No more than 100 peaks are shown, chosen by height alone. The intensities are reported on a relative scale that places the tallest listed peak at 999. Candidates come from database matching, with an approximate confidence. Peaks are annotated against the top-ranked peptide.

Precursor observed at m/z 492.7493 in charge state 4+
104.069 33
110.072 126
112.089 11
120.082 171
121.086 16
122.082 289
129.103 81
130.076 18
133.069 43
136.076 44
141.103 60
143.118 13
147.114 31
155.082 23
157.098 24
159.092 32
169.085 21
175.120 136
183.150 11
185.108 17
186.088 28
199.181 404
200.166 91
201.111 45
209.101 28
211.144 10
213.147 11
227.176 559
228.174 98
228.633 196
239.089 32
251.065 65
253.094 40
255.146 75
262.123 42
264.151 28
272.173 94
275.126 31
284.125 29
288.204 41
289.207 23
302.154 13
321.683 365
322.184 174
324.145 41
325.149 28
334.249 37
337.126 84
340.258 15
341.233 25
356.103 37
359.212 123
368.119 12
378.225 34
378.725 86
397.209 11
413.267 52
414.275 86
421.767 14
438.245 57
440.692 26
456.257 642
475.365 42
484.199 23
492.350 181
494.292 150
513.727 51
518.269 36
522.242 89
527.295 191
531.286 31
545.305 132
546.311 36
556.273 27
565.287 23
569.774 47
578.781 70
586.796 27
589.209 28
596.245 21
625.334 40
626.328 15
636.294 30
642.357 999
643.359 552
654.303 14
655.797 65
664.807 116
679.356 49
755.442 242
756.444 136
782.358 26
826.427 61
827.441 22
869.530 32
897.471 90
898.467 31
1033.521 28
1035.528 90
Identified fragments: 175.120 y1, 272.173 y2, 456.257 y4, 228.633 y4++, 527.295 y5, 264.151 y5++, 356.103 b3, 484.199 b4, 654.303 b6, 782.358 b7, 522.242 b9++, 578.781 b10++, 636.294 b11++, 664.807 b12++, 255.146 y2-NH3, 438.245 y4-H2O, 513.727 b9-NH3++, 569.774 b10-H2O++, 655.797 b12-H2O++, 110.072 immonium H, 112.089 immonium R-NH3, 120.082 immonium F, 121.086 immonium F 13C
Match: DCHKLGQFNLDGIAPSPR
Confidence in the match: 99%
Molecular formula: C85H134N26O26S
Calculated mass: 1966.9683 Da
Mass error: -0.1 ppm
Intensity explained: 26%
Cleavages seen: 12 of 17
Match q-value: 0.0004
From protein: Chromosome undetermined scaffold_33, whole genome shotgun sequence (Hsp70Pt01, Q3SD87)
Protein positions: 453-470
Residues whose order the peaks leave open: D1-H3, L5-G6, F8-N9, P15-S16
Probably co-isolated: LLLPGELAR, 2+, precursor 491.31. Ions: 227.176 b2, 340.258 b3, 545.305 y5, 642.357 y6, 755.442 y7

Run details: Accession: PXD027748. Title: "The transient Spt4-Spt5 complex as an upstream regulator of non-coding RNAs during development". In terms of species, the sample is from Paramecium tetraurelia. Anti-FLAG M2 agarose immunoprecipitation from whole-cell lysates, glycine or 3xFLAG peptide elution; TCEP reduction, MMTS blocking, trypsin digestion; nanoACQUITY RP-18 nano-LC, 160 min ACN gradient, Q Exactive data-dependent MS/MS. Sample details: material: whole-cell extract; time: beginning of sexual cycle (meiosis); medium: WGP medium, then starved; extract: anti-FLAG immunoprecipitate. The digesting enzyme was trypsin. Acquired on Q Exactive.